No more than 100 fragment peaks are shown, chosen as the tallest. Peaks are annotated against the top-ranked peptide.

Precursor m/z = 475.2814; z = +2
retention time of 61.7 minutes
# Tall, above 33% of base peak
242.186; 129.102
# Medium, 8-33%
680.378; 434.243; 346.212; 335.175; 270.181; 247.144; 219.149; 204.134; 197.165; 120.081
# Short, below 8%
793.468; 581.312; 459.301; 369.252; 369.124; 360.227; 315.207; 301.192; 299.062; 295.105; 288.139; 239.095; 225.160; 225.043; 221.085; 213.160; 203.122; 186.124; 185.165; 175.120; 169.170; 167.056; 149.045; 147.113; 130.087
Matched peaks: 120.081 imm F; 129.102 a1; 130.087 y1-NH3; 147.113 y1; 185.165 internal LV-CO; 186.124 y2-H2O; 204.134 y2; 213.160 internal LV; 219.149 internal VF-CO; 242.186 a2; 247.144 internal VF; 270.181 b2; 288.139 internal VMG; 335.175 y3; 346.212 internal VFV; 360.227 internal LVF; 369.252 b3; 434.243 y4; 459.301 internal LVFV; 581.312 y5; 680.378 y6; 793.468 y7
Putative IDs:
1. [+57.0215]-VLVFVMGK | 90%
Mods: carbamidomethylation on the N-terminus
Calculated mass: 948.5467 Da
Precursor mass error: +1.7 ppm
Explained intensity: 87%
Backbone bonds with an ion: 7 of 7
Protein: Profilin-2 (PFN2, P35080)
Location: 109-116
Protein's organism: Homo sapiens

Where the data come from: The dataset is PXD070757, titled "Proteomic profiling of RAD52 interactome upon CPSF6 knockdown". Origin (species): Homo sapiens. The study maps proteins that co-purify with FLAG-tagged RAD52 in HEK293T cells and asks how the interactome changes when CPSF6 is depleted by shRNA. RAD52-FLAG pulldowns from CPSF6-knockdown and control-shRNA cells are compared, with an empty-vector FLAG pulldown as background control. The digestion used trypsin. Peptides were fragmented with HCD and the spectra were recorded on Q Exactive.